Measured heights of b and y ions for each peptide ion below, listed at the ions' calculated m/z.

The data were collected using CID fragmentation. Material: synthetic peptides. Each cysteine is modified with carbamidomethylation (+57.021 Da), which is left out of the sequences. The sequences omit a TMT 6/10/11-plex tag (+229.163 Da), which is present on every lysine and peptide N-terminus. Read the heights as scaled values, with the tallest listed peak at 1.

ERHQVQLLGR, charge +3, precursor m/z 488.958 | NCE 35
* 173.116, Intensität 0.036 (y3^2+)
* 175.119, Intensität 0.322 (y1)
* 229.658, Intensität 0.250 (y4^2+)
* 232.140, Intensität 0.143 (y2)
* 258.161, Intensität 0.071 (b2^2+)
* 293.687, Intensität 0.036 (y5^2+)
* 326.690, Intensität 0.322 (b3^2+)
* 343.221, Intensität 0.036 (y6^2+)
* 345.224, Intensität 0.214 (y3)
* 359.213, Intensität 0.214 (b1)
* 390.719, Intensität 0.214 (b4^2+)
* 407.251, Intensität 0.214 (y7^2+)
* 440.254, Intensität 0.322 (b5^2+)
* 458.309, Intensität 0.714 (y4)
* 475.780, Intensität 0.607 (y8^2+)
* 504.283, Intensität 0.714 (b6^2+)
* 515.314, Intensität 0.214 (b2)
* 553.831, Intensität 0.250 (y9^2+)
* 560.825, Intensität 0.714 (b7^2+)
* 586.367, Intensität 0.536 (y5)
* 617.367, Intensität 0.857 (b8^2+)
* 645.878, Intensität 1.000 (b9^2+)
* 652.373, Intensität 0.107 (b3)
* 685.436, Intensität 0.464 (y6)
* 813.494, Intensität 0.179 (y7)
* 950.553, Intensität 0.071 (y8)

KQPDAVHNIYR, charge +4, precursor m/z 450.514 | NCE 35
* 175.119, Intensität 0.050 (y1)
* 294.218, Intensität 0.020 (b1^2+)
* 338.182, Intensität 0.080 (y2)
* 351.688, Intensität 0.280 (y5^2+)
* 358.247, Intensität 0.070 (b2^2+)
* 401.222, Intensität 0.020 (y6^2+)
* 404.876, Intensität 0.010 (y10^3+)
* 406.773, Intensität 0.030 (b3^2+)
* 412.248, Intensität 0.240 (b7^3+)
* 436.741, Intensität 0.200 (y7^2+)
* 464.287, Intensität 0.610 (b4^2+)
* 487.957, Intensität 0.060 (b9^3+)
* 499.805, Intensität 0.460 (b5^2+)
* 542.780, Intensität 0.040 (y9^2+)
* 549.340, Intensität 1.000 (b6^2+)
* 565.309, Intensität 0.370 (y4)
* 587.428, Intensität 0.020 (b1)
* 617.869, Intensität 0.070 (b7^2+)
* 702.368, Intensität 0.080 (y5)

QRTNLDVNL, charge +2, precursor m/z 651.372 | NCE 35
* 246.145, Intensität 0.020 (y2)
* 345.213, Intensität 0.020 (y3)
* 358.229, Intensität 0.020 (b1)
* 365.214, Intensität 0.020 (b4^2+)
* 421.756, Intensität 0.020 (b5^2+)
* 472.762, Intensität 0.020 (y8^2+)
* 479.269, Intensität 1.000 (b6^2+)
* 514.330, Intensität 0.020 (b2)
* 528.804, Intensität 0.150 (b7^2+)
* 573.324, Intensität 0.030 (y5)
* 585.825, Intensität 0.470 (b8^2+)
* 615.378, Intensität 0.030 (b3)
* 729.421, Intensität 0.010 (b4)
* 842.505, Intensität 0.020 (b5)
* 944.516, Intensität 0.020 (y8)
* 957.531, Intensität 0.060 (b6)
* 1056.600, Intensität 0.050 (b7)

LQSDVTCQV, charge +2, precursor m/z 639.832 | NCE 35
* 246.145, Intensität 0.160 (y2)
* 343.254, Intensität 0.050 (b1)
* 406.175, Intensität 0.220 (y3)
* 471.313, Intensität 0.120 (b2)
* 507.223, Intensität 0.420 (y4)
* 558.345, Intensität 0.070 (b3)
* 606.292, Intensität 0.070 (y5)
* 673.372, Intensität 0.080 (b4)
* 721.319, Intensität 0.030 (y6)
* 772.440, Intensität 1.000 (b5)
* 808.351, Intensität 0.050 (y7)
* 873.488, Intensität 0.720 (b6)
* 936.409, Intensität 0.030 (y8)
* 1033.519, Intensität 0.500 (b7)
* 1161.577, Intensität 0.010 (b8)

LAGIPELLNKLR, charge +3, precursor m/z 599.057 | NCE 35
* 175.119, Intensität 0.030 (y1)
* 288.203, Intensität 0.020 (y2)
* 343.254, Intensität 0.110 (b1)
* 380.256, Intensität 0.020 (y4^2+)
* 414.291, Intensität 0.090 (b2)
* 436.798, Intensität 0.030 (y5^2+)
* 471.313, Intensität 0.140 (b3)
* 493.340, Intensität 1.000 (y6^2+)
* 557.861, Intensität 0.020 (y7^2+)
* 584.397, Intensität 0.430 (b4)
* 606.387, Intensität 0.190 (y8^2+)
* 645.461, Intensität 0.020 (y3)
* 662.929, Intensität 0.040 (y9^2+)
* 691.440, Intensität 0.180 (y10^2+)
* 726.959, Intensität 0.330 (y11^2+)
* 754.484, Intensität 0.090 (b10^2+)
* 759.504, Intensität 0.060 (y4)
* 810.492, Intensität 0.590 (b6)
* 872.588, Intensität 0.040 (y5)
* 923.576, Intensität 0.070 (b7)
* 985.672, Intensität 0.020 (y6)
* 1036.660, Intensität 0.010 (b8)
* 1114.715, Intensität 0.010 (y7)
* 1211.767, Intensität 0.130 (y8)

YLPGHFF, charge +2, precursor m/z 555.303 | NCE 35
* 313.155, Intensität 0.090 (y2)
* 359.190, Intensität 0.010 (y6^2+)
* 393.234, Intensität 0.020 (b1)
* 399.229, Intensität 1.000 (b5^2+)
* 450.214, Intensität 0.030 (y3)
* 472.763, Intensität 0.700 (b6^2+)
* 506.318, Intensität 0.130 (b2)
* 507.235, Intensität 0.040 (y4)
* 603.370, Intensität 0.010 (b3)
* 604.288, Intensität 0.080 (y5)
* 660.392, Intensität 0.200 (b4)
* 717.372, Intensität 0.010 (y6)
* 797.451, Intensität 0.200 (b5)

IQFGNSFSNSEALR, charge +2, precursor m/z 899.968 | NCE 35
* 288.203, Intensität 0.060 (y2)
* 343.254, Intensität 0.570 (b1)
* 359.240, Intensität 0.320 (y3)
* 462.233, Intensität 0.020 (y8^2+)
* 471.313, Intensität 0.860 (b2)
* 488.283, Intensität 0.070 (y4)
* 562.770, Intensität 0.050 (y10^2+)
* 575.315, Intensität 0.090 (y5)
* 591.281, Intensität 0.060 (y11^2+)
* 618.381, Intensität 0.520 (b3)
* 675.403, Intensität 0.210 (b4)
* 689.358, Intensität 0.150 (y6)
* 728.844, Intensität 0.020 (y13^2+)
* 776.390, Intensität 0.380 (y7)
* 789.446, Intensität 0.410 (b5)
* 876.478, Intensität 0.470 (b6)
* 923.458, Intensität 0.270 (y8)
* 1010.490, Intensität 0.380 (y9)
* 1023.546, Intensität 0.380 (b7)
* 1110.578, Intensität 0.220 (b8)
* 1124.533, Intensität 0.220 (y10)
* 1181.555, Intensität 0.900 (y11)
* 1224.621, Intensität 0.220 (b9)
* 1311.653, Intensität 0.150 (b10)
* 1328.623, Intensität 1.000 (y12)
* 1440.696, Intensität 0.650 (b11)
* 1456.682, Intensität 0.970 (y13)
* 1511.733, Intensität 0.230 (b12)
* 1624.817, Intensität 0.250 (b13)

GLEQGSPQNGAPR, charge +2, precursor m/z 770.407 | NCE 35
* 272.172, Intensität 0.130 (y2)
* 287.192, Intensität 0.270 (b1)
* 343.209, Intensität 0.030 (y3)
* 400.230, Intensität 0.490 (y4)
* 514.273, Intensität 0.110 (y5)
* 529.318, Intensität 1.000 (b3)
* 627.315, Intensität 0.010 (y12^2+)
* 642.332, Intensität 0.050 (y6)
* 657.377, Intensität 0.650 (b4)
* 714.398, Intensität 0.410 (b5)
* 739.385, Intensität 0.890 (y7)
* 801.430, Intensität 0.970 (b6)
* 826.417, Intensität 0.270 (y8)
* 883.438, Intensität 0.770 (y9)
* 898.483, Intensität 0.020 (b7)
* 1011.497, Intensität 0.780 (y10)
* 1026.542, Intensität 0.230 (b8)
* 1140.539, Intensität 0.710 (y11)
* 1197.606, Intensität 0.160 (b10)
* 1253.623, Intensität 0.150 (y12)
* 1268.643, Intensität 0.590 (b11)
* 1365.696, Intensität 0.130 (b12)

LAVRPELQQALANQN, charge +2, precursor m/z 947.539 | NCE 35
* 343.254, Intensität 0.050 (b1)
* 375.162, Intensität 0.050 (y3)
* 414.291, Intensität 0.030 (b2)
* 446.199, Intensität 0.010 (y4)
* 513.360, Intensität 0.080 (b3)
* 559.283, Intensität 0.030 (y5)
* 568.853, Intensität 0.020 (b8^2+)
* 630.321, Intensität 0.040 (y6)
* 632.882, Intensität 0.140 (b9^2+)
* 668.401, Intensität 0.490 (b10^2+)
* 669.461, Intensität 0.150 (b4)
* 724.943, Intensität 0.660 (b11^2+)
* 740.897, Intensität 0.060 (y13^2+)
* 758.379, Intensität 0.050 (y7)
* 760.462, Intensität 0.550 (b12^2+)
* 776.416, Intensität 0.050 (y14^2+)
* 817.483, Intensität 0.650 (b13^2+)
* 881.512, Intensität 1.000 (b14^2+)
* 886.438, Intensität 0.050 (y8)
* 895.556, Intensität 0.160 (b6)
* 1008.640, Intensität 0.100 (b7)
* 1136.699, Intensität 0.150 (b8)
* 1225.617, Intensität 0.050 (y11)
* 1264.757, Intensität 0.160 (b9)
* 1335.795, Intensität 0.140 (b10)
* 1381.718, Intensität 0.060 (y12)
* 1448.879, Intensität 0.310 (b11)
* 1480.787, Intensität 0.020 (y13)
* 1519.916, Intensität 0.210 (b12)
* 1551.824, Intensität 0.020 (y14)
* 1633.959, Intensität 0.080 (b13)